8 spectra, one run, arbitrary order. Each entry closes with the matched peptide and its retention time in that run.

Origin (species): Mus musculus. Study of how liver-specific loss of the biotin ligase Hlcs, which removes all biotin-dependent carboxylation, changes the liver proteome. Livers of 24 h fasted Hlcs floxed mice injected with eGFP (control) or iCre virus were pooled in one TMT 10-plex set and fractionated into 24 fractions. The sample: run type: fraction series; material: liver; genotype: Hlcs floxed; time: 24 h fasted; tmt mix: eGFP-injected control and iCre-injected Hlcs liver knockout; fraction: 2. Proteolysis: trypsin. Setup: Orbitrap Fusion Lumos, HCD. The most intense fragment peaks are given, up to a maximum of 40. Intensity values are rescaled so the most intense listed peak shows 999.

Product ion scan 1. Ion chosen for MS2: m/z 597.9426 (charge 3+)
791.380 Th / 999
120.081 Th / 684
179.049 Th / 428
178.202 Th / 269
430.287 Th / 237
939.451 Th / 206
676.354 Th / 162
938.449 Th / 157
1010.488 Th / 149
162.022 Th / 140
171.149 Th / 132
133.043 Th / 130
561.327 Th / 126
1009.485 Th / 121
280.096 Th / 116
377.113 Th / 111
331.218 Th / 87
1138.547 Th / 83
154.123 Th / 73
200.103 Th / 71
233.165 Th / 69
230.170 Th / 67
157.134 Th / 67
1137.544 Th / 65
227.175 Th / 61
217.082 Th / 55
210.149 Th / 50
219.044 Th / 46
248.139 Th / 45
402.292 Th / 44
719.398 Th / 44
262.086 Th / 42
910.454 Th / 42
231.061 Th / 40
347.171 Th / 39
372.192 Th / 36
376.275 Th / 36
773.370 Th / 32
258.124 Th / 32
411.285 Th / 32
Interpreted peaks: [(179.049, "y1"), (280.096, "y2"), (331.218, "b1"), (430.287, "b2"), (561.327, "b3"), (676.354, "b4"), (791.380, "b5"), (938.449, "b6"), (1009.485, "b7"), (1137.544, "b8"), (262.086, "y2-H2O"), (377.113, "y3-H2O"), (773.370, "b5-H2O"), (402.292, "a2"), (910.454, "a6"), (200.103, "internal-AQ"), (217.082, "internal-DT"), (231.061, "internal-DD"), (347.171, "internal-FAQ"), (120.081, "imm(F)"), (133.043, "imm(C(cam))"), (230.170, "whole tag"), (1010.488, "b7 isotope"), (1138.547, "b8 isotope")]
Hits:
* (+229.16)-TVMDDFAQFLDTC(+57.02) (99%)
Elution time: 77.9 minutes

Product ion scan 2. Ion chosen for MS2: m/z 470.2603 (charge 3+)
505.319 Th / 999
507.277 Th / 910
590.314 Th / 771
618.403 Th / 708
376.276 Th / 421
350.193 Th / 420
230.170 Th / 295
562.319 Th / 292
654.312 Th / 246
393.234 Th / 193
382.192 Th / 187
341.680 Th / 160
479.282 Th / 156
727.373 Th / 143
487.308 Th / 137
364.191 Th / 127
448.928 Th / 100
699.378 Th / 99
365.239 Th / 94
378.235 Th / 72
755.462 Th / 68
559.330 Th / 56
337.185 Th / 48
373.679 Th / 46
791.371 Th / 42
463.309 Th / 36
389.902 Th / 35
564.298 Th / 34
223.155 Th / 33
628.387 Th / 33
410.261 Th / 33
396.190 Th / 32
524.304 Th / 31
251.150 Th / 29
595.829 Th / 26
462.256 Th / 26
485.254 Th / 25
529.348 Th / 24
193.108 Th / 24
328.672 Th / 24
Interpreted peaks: [(376.276, "y1"), (505.319, "y2"), (618.403, "y3"), (755.462, "y4"), (378.235, "y4++"), (393.234, "b1"), (507.277, "b2"), (654.312, "b3"), (791.371, "b4"), (396.190, "b4++"), (487.308, "y2-H2O"), (590.314, "b3-CH4SO"), (727.373, "b4-CH4SO"), (365.239, "a1"), (479.282, "a2"), (448.928, "p-CH4SO+++"), (223.155, "internal-HL-CO"), (251.150, "internal-HL"), (230.170, "whole tag")]
Hits:
* (+229.16)-YNM(+15.99)HLEK(+229.16) (99%)
Elution time: 22.3 minutes

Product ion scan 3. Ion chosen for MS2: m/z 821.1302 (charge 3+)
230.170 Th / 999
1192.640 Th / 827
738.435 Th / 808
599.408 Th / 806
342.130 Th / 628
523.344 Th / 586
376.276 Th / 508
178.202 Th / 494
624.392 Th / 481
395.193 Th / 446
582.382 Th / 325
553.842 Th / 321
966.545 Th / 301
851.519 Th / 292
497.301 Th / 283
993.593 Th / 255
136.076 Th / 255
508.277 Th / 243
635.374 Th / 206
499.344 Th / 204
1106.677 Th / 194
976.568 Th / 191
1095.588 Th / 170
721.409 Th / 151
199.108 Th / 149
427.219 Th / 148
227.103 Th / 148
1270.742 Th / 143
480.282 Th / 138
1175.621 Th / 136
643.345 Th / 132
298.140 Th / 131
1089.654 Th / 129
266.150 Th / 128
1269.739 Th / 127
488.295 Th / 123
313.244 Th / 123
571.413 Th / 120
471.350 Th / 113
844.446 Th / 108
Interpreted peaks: [(376.276, "y1"), (523.344, "y2"), (624.392, "y3"), (738.435, "y4"), (851.519, "y5"), (966.545, "y6"), (1095.588, "y7"), (1192.640, "y8"), (599.408, "b3"), (993.593, "b7"), (497.301, "b7++"), (1106.677, "b8"), (553.842, "b8++"), (1269.739, "b9"), (635.374, "b9++"), (721.409, "y4-NH3"), (1175.621, "y8-NH3"), (582.382, "b3-NH3"), (976.568, "b7-NH3"), (488.295, "b7-H2O++"), (1089.654, "b8-NH3"), (571.413, "a3"), (199.108, "internal-PE-CO"), (227.103, "internal-PE"), (266.150, "internal-PPA"), (298.140, "internal-PAE"), (342.130, "internal-PED"), (395.193, "internal-PPAE"), (471.350, "internal-LK(+229.16)"), (508.277, "internal-PPAEL"), (136.076, "imm(Y)"), (230.170, "whole tag"), (1270.742, "b9 isotope")]
Hits:
* QLK(+229.16)PPAELYPEDINTFK(+229.16) (99%)
Elution time: 49.9 minutes

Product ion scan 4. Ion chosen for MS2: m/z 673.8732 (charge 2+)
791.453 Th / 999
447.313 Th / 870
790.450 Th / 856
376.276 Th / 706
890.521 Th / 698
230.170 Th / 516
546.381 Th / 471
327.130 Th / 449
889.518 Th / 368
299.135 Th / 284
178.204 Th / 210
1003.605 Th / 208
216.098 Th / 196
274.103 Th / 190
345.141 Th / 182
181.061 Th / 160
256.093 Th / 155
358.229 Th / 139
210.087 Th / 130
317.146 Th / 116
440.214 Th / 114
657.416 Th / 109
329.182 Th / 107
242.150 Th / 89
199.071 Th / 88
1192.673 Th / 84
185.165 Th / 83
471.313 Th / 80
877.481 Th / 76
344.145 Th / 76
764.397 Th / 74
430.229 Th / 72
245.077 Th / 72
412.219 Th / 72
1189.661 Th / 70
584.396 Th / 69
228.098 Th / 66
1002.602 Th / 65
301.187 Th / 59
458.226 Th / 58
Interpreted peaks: [(376.276, "y1"), (447.313, "y2"), (546.381, "y3"), (790.450, "y5"), (889.518, "y6"), (1002.602, "y7"), (274.103, "b3"), (345.141, "b4"), (458.226, "b5"), (657.416, "y4-H2O"), (199.071, "b2-H2O"), (256.093, "b3-H2O"), (327.130, "b4-H2O"), (440.214, "b5-H2O"), (317.146, "a4"), (430.229, "a5"), (216.098, "internal-SGA"), (242.150, "internal-GAL"), (245.077, "internal-DE"), (329.182, "internal-SGAL"), (344.145, "internal-VDE"), (230.170, "whole tag")]
Hits:
* ESGALVDEVAK(+229.16) (99%)
Elution time: 31.6 minutes

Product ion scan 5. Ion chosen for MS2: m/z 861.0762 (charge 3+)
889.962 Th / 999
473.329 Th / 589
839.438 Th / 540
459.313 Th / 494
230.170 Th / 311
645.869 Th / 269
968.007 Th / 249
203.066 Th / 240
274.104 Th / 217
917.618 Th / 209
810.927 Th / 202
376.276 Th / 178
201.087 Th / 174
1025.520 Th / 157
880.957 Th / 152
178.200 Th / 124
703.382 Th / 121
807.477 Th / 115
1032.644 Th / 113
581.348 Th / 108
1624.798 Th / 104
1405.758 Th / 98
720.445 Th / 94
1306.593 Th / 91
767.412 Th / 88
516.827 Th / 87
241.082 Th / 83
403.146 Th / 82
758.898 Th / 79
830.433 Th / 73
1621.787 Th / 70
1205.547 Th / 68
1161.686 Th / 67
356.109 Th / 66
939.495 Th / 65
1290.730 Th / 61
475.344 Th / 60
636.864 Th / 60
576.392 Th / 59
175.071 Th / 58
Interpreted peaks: [(376.276, "y1"), (473.329, "y2"), (917.618, "y4"), (459.313, "y4++"), (1032.644, "y5"), (516.827, "y5++"), (1161.686, "y6"), (581.348, "y6++"), (1290.730, "y7"), (645.869, "y7++"), (1405.758, "y8"), (703.382, "y8++"), (767.412, "y9++"), (810.927, "y10++"), (839.438, "y11++"), (889.962, "y12++"), (939.495, "y13++"), (968.007, "y14++"), (1025.520, "y15++"), (203.066, "b2"), (274.104, "b3"), (403.146, "b4"), (636.864, "y7-H2O++"), (758.898, "y9-NH3++"), (830.433, "y11-H2O++"), (880.957, "y12-H2O++"), (175.071, "a2"), (201.087, "internal-AE"), (230.170, "whole tag")]
Hits:
* SDAEEDGVTGSQDEEDSK(+229.16)PK(+229.16) (99%)
Elution time: 22.6 minutes

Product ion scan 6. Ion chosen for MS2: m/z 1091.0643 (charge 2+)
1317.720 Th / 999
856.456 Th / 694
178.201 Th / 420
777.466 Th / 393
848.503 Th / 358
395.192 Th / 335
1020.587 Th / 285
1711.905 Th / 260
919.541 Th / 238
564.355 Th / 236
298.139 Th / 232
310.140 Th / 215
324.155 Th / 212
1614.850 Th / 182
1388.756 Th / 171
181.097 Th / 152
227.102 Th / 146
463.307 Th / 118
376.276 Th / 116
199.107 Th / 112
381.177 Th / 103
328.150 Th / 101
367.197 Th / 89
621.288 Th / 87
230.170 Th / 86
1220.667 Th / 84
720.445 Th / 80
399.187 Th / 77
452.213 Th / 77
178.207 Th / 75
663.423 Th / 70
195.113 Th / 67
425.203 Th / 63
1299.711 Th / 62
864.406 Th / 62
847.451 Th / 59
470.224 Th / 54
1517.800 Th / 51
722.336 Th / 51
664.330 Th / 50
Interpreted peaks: [(376.276, "y1"), (463.307, "y2"), (564.355, "y3"), (663.423, "y4"), (720.445, "y5"), (777.466, "y6"), (848.503, "y7"), (919.541, "y8"), (1020.587, "y9"), (1220.667, "y11"), (1317.720, "y12"), (1388.756, "y13"), (1517.800, "y14"), (1614.850, "y15"), (1711.905, "y16"), (856.456, "y16++"), (470.224, "b5"), (664.330, "b7"), (864.406, "b9"), (1299.711, "y12-H2O"), (847.451, "y16-H2O++"), (452.213, "b5-H2O"), (181.097, "internal-PT-H2O"), (195.113, "internal-PP"), (199.107, "internal-PT"), (227.102, "internal-EP"), (298.139, "internal-PEA"), (310.140, "internal-PTE-H2O"), (324.155, "internal-EPP"), (328.150, "internal-PTE"), (395.192, "internal-PPEA"), (399.187, "internal-APTE"), (425.203, "internal-PTEP"), (621.288, "internal-PPEAPE"), (230.170, "whole tag")]
Hits:
* AAPTEPPEAPEATAAGGVTSK(+229.16) (99%)
Elution time: 28.7 minutes

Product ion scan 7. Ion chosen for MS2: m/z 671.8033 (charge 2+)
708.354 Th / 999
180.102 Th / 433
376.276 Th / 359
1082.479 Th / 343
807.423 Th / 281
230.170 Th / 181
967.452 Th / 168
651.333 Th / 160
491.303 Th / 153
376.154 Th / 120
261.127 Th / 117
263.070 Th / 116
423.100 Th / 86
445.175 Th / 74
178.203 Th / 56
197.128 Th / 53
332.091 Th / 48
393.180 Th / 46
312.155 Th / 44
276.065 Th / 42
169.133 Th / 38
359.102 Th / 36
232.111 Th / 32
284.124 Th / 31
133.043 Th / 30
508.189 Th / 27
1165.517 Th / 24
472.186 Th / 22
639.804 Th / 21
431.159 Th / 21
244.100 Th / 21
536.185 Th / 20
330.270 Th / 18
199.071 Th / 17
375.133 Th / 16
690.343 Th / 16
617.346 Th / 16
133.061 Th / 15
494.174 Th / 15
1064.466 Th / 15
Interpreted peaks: [(376.276, "y1"), (491.303, "y2"), (651.333, "y3"), (708.354, "y4"), (807.423, "y5"), (967.452, "y6"), (1082.479, "y7"), (261.127, "b2"), (376.154, "b3"), (536.185, "b4"), (690.343, "y4-H2O"), (1064.466, "y7-H2O"), (1165.517, "y8-CH4SO"), (197.128, "b2-CH4SO"), (312.155, "b3-CH4SO"), (472.186, "b4-CH4SO"), (508.189, "a4"), (639.804, "p-CH4SO++"), (263.070, "internal-M(+15.99)D"), (276.065, "internal-DC(+57.02)"), (375.133, "internal-DC(+57.02)V"), (423.100, "internal-M(+15.99)DC(+57.02)"), (133.043, "imm(C(cam))"), (230.170, "whole tag")]
Hits:
* IM(+15.99)DC(+57.02)VGC(+57.02)DK(+229.16) (99%)
Elution time: 19.6 minutes

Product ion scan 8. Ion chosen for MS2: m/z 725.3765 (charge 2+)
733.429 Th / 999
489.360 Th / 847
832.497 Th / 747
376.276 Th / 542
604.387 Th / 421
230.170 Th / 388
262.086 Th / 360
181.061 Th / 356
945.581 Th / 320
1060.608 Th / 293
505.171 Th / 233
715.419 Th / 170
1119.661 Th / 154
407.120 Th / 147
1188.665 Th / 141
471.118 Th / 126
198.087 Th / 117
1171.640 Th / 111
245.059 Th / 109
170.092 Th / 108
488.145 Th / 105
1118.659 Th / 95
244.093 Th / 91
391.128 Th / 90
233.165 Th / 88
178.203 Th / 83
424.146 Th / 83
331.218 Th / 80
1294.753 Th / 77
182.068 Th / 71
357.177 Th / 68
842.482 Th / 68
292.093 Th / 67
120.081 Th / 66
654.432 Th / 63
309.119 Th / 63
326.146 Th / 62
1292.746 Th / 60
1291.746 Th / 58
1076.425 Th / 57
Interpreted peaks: [(376.276, "y1"), (489.360, "y2"), (604.387, "y3"), (733.429, "y4"), (832.497, "y5"), (945.581, "y6"), (1060.608, "y7"), (1188.665, "y8"), (262.086, "b2"), (505.171, "b4"), (715.419, "y4-H2O"), (1171.640, "y8-NH3"), (198.087, "b2-CH4SO"), (245.059, "b2-NH3"), (326.146, "b3-CH4SO"), (488.145, "b4-NH3"), (244.093, "internal-QD"), (357.177, "internal-QDL"), (391.128, "internal-M(+15.99)QD"), (230.170, "whole tag")]
Hits:
* NM(+15.99)QDLVEDLK(+229.16) (99%)
Elution time: 39.2 minutes